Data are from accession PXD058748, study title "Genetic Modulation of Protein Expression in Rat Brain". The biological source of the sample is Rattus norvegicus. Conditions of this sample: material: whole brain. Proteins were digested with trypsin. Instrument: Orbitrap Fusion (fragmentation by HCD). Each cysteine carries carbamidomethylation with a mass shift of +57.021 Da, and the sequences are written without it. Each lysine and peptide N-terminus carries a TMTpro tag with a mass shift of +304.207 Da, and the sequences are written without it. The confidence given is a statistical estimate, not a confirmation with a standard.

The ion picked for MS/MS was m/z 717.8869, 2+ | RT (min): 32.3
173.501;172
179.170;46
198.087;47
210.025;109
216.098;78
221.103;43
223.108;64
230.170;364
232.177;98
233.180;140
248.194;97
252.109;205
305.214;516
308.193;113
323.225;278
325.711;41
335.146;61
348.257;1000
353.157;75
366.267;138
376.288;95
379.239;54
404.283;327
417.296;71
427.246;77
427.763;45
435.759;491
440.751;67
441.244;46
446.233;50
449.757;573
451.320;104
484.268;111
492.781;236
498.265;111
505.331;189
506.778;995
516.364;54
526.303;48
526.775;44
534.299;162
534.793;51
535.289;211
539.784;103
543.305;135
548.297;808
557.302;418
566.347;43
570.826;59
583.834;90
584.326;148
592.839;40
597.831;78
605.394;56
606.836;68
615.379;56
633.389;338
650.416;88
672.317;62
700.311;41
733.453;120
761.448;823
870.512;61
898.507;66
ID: VTQQHNTVFG (98%)
Precursor error: +0.3 ppm | Protein's organism: Rattus norvegicus
Marked peaks:
  506.778 b6++
  761.448 b4
  548.297 b7-H2O++
  449.757 b5++
  305.214 cleaved tag
  557.302 b7++
  633.389 b3
  404.283 b1
  252.109 internal HN
  505.331 b2
  733.453 a4
  498.265 b6-NH3++
  376.288 a1
  216.098 internal NT
  597.831 b8-H2O++
  353.157 internal HNT
  606.836 b8++
  440.751 b5-H2O++
  898.507 b5
  223.108 y2
  870.512 a5
  335.146 internal HNT-H2O
  605.394 a3
  615.379 b3-H2O
  198.087 internal NT-H2O
  441.244 b5-NH3++